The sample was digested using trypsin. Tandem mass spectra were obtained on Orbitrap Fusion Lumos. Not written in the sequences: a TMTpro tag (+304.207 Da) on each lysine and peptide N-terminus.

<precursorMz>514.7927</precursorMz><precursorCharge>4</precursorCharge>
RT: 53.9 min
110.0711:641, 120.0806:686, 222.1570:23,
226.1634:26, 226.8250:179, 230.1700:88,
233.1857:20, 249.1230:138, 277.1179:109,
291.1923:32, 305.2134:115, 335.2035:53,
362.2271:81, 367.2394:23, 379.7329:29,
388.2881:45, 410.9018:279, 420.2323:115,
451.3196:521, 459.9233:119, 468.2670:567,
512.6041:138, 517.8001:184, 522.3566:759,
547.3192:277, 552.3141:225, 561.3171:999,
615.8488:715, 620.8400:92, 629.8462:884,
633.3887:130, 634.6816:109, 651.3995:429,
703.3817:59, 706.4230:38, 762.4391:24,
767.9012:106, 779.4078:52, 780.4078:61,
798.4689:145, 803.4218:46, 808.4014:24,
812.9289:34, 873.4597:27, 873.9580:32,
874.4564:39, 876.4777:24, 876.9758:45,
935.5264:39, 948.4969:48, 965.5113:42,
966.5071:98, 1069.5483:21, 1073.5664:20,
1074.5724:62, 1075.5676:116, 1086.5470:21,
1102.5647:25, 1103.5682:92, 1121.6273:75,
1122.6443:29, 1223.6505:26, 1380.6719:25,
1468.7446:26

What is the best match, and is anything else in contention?
1) YVRPDVSHFEAK [99%]

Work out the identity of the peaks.
110.0711 immonium H, 120.0806 immonium F, 226.1634 y1++, 249.1230 int FE-CO, 277.1179 int FE, 305.2134 tag ion, 362.2271 b3++, 420.2323 b8+++, 451.3196 y1, 468.2670 b5++, 517.8001 b6++, 522.3566 y2, 552.3141 b7-H2O++, 561.3171 b7++, 620.8400 b8-H2O++, 629.8462 b8++, 633.3887 y3-H2O, 651.3995 y3, 703.3817 b9++, 706.4230 b3-NH3, 767.9012 b10++, 798.4689 y4, 803.4218 b11++, 935.5264 b5, 1121.6273 b7

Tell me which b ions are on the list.
b3, b5, b6, b7, b8, b9, b10 and b11.

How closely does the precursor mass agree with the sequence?
The calculated value is m/z 514.7922, and the resulting error is +0.9 ppm.

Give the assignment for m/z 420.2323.
The signal at m/z 420.2323 is annotated b8+++: the first 8 residues (YVRPDVSH), charge 3+.

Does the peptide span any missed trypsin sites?
It has none.